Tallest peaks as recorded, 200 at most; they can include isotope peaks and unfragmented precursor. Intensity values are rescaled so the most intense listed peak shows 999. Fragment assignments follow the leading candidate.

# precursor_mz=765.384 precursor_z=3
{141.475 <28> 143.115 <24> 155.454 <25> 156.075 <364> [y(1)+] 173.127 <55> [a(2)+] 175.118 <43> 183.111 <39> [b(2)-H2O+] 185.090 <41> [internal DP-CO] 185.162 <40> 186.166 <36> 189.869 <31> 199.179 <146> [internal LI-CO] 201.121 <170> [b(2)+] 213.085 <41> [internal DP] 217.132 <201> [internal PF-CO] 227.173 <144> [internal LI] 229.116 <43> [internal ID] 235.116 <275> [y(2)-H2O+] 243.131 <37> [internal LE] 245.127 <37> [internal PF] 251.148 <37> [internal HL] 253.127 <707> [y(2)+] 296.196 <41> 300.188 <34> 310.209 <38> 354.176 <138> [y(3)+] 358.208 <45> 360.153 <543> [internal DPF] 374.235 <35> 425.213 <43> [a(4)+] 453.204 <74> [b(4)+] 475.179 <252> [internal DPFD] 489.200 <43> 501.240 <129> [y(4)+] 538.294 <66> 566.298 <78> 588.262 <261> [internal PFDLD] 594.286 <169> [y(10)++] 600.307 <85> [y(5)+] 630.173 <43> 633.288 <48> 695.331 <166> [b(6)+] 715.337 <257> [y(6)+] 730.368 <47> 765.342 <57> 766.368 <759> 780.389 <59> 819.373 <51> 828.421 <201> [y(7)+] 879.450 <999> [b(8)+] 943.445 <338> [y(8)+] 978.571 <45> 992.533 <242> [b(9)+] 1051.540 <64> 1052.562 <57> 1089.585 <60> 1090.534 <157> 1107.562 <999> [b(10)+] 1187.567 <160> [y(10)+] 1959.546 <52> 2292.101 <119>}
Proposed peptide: VTDHLEALIDPFDLDVFTPH, high
Mods: none | Chemical formula: C106H156N24O33 | Calculated mass: 2293.1267 Da | Intensity explained: 77% | Cleavages seen: 14 of 19 | Protein: Conserved oligomeric Golgi complex subunit 1 (COG1, Q8WTW3) | Residues: 841-860 | Species: Homo sapiens

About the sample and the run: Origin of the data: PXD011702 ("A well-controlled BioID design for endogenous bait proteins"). Organism(s): Homo sapiens. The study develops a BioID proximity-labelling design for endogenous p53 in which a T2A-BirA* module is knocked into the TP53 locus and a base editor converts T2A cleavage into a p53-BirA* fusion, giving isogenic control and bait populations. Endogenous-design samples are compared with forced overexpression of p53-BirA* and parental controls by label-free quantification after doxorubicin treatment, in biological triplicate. The sample: strain: HCT116; material: cells; treatment: doxorubicin and biotin; dose: doxorubicin 1 µM; biotin 50 µM; time: 24 h; medium: McCoy's 5A with dialyzed FBS; extract: streptavidin enrichment of biotinylated proteins. The peptides result from digestion with trypsin. The data come from Q Exactive. Fragment m/z values are singly charged equivalents where a charge could be assigned, and as recorded otherwise.